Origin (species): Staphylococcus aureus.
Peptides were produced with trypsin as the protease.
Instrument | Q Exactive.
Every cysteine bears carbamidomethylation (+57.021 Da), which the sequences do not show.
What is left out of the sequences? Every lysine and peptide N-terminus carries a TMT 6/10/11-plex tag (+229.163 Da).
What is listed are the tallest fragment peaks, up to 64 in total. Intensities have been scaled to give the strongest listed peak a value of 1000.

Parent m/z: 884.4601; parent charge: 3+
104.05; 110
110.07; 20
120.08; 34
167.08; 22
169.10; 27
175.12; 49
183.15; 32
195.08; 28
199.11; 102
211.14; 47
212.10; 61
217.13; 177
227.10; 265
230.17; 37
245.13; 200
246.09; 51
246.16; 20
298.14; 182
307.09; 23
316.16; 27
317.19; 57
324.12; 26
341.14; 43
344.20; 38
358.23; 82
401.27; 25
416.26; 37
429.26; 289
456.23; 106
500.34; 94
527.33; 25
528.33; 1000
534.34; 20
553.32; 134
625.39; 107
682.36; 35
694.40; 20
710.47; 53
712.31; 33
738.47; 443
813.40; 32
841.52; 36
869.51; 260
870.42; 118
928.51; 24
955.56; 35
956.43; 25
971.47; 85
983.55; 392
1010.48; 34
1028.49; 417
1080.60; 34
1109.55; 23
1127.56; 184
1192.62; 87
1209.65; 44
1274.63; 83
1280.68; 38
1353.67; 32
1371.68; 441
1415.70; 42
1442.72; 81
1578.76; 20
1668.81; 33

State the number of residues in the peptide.
It has 23 residues.

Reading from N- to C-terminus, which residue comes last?
R (arginine).

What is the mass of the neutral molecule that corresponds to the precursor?
2650.358 Da; that is (m/z − 1.00728) times 3.

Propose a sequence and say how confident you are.
1. QAVPLMNPEAPFVGTGMEHVAAR, very strong, 99%

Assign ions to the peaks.
175.12: y1 +R, 246.16: y2 +A, 317.19: y3 +A, 416.26: y4 +V, 553.32: y5 +H, 682.36: y6 +E, 813.40: y7 +M, 870.42: y8 +G, 971.47: y9 +T, 1028.49: y10 +G, 1127.56: y11 +V, 1274.63: y12 +F, 1371.68: y13 +P, 1442.72: y14 +A, 1668.81: y16 +PE, 358.23: b1 +Q, 429.26: b2 +A, 528.33: b3 +V, 625.39: b4 +P, 738.47: b5 +L, 869.51: b6 +M, 983.55: b7 +N, 1080.60: b8 +P, 1209.65: b9 +E, 1280.68: b10 +A, 1010.48: y10-H2O, 1109.55: y11-H2O, 1353.67: y13-H2O, 1192.62: b9-NH3, 401.27: a2, 500.34: a3, 710.47: a5, 841.52: a6, 955.56: a7, 169.10: internal AP, 183.15: internal PL-CO, 199.11: internal PE-CO, 211.14: internal PL, 212.10: internal NP, 217.13: internal PF-CO, 227.10: internal PE, 245.13: internal PF, 246.09: internal MN, 298.14: internal PEA, 316.16: internal APF, 341.14: internal NPE, 344.20: internal PFV, 456.23: internal PLMN, 104.05: Imm-M, 110.07: Imm-H, 120.08: Imm-F, 230.17: intact tag

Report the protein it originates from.
DNA-directed RNA polymerase subunit beta (rpoB, Q932F8), residues 645 to 667.

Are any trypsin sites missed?
None.

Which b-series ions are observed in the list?
b1, b2, b3, b4, b5, b6, b7, b8, b9 and b10.

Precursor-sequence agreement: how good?
Theoretical m/z 884.4594; mass error +0.8 ppm.